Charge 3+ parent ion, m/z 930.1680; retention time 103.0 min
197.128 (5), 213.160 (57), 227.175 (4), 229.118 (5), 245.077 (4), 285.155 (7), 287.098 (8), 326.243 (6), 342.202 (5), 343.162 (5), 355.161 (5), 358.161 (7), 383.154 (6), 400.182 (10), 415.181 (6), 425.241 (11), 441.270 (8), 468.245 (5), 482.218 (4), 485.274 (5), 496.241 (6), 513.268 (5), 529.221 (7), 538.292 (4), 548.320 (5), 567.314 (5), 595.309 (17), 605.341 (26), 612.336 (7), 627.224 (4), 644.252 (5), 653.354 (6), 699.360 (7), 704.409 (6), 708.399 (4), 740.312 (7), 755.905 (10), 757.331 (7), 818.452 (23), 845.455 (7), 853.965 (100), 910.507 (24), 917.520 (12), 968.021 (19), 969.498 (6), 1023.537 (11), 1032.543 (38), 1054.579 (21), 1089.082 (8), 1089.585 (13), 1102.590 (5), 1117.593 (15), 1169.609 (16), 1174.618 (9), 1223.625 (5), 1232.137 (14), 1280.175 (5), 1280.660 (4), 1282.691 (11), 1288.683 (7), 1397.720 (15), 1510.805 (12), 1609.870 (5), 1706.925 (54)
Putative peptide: VLLDNGIEDIPVLDIDHVNVGPYIR - 99%
Molecular formula: C126H202N32O39
Calculated monoisotopic mass: 2787.4807 Da
Intensity explained: 89%
Backbone bonds with an ion: 20 of 24
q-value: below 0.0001
Protein: DNA-directed RNA polymerase subunit beta (rpoB, A1B015)
Neutral mass: 2787.482 Da
Order not shown by the fragments: V1-L2, P22-R25
Interpreted peaks: 853.965 -> y15++; 213.160 -> b2+; 1706.925 -> y15+; 1032.543 -> y18++; 605.341 -> y5+; 910.507 -> y16++; 818.452 -> y7+; 1054.579 -> y9+; 968.021 -> y17++; 595.309 -> b6-NH3+; 1169.609 -> y10+; 1117.593 -> y20++; 1397.720 -> y12+; 1232.137 -> y22++; 1089.585 -> y19++ isotope; 1510.805 -> y13+; 917.520 -> y8+; 425.241 -> int. DIPV; 1023.537 -> y18-H2O++; 1282.691 -> y11+; 755.905 -> y13++; 400.182 -> int. LDNG; 1174.618 -> y21++; 1089.082 -> y19++; 287.098 -> int. DNG; 441.270 -> b4+; 1288.683 -> y23++; 699.360 -> y12++; 285.155 -> int. NGI; 845.455 -> y15-NH3++; 612.336 -> b6+; 358.161 -> int. IED; 415.181 -> int. GIED; 704.409 -> y6+; 969.498 -> b9+; 653.354 -> int. PVLDID; 326.243 -> b3+; 343.162 -> int. LDN; 548.320 -> y4+; 229.118 -> int. LD; 1609.870 -> y14+; 1223.625 -> y22-NH3++; 342.202 -> int. LLD; 197.128 -> int. PV; 708.399 -> b7-NH3+; 245.077 -> int. ED; 538.292 -> b5-NH3+; 227.175 -> int. LL

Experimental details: Material from Paracoccus denitrificans SD1 was analysed. Enzyme: trypsin. The peptide ions were fragmented by HCD; the mass spectrometer was Orbitrap Exploris 480.